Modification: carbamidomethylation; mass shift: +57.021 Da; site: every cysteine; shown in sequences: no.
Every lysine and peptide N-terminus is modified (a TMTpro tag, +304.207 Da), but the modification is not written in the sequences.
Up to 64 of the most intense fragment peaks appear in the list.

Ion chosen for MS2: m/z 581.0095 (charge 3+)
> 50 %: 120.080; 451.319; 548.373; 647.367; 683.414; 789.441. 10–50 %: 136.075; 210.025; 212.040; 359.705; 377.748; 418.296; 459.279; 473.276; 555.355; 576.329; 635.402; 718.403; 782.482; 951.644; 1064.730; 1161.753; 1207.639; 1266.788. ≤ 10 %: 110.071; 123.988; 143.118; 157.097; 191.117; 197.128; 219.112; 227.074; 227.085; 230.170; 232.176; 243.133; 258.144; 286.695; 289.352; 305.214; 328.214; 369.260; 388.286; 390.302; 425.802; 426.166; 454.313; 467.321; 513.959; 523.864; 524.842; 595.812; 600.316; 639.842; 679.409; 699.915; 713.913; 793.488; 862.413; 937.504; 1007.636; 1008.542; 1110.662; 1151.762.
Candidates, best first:
1. AAEAAAFAVSPK [firm]
PTMs: only the fixed ones
Elemental formula: C67[13C]14H131N15[15N]4O22
Theoretical neutral mass: 1740.0067 Da
Error: -0.0 ppm
Bonds covered: 7 of 11
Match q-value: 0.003
Precursor neutral mass: 1740.007 Da
Residues whose order the peaks leave open: A1-E3, F7-V9
Fragment matches: 451.32 = y1 | 548.37 = y2 | 635.40 = y3 | 576.33 = b3 | 647.37 = b4 | 718.40 = b5 | 789.44 = b6 | 191.12 = AF-CO internal | 219.11 = AF internal | 258.14 = AVS internal | 120.08 = immonium F | 305.21 = cleaved tag

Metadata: Peptides were generated by digestion with trypsin. Instrument used: Orbitrap Exploris 480. Fragment peaks have been charge-reduced to 1+ wherever their charge could be determined.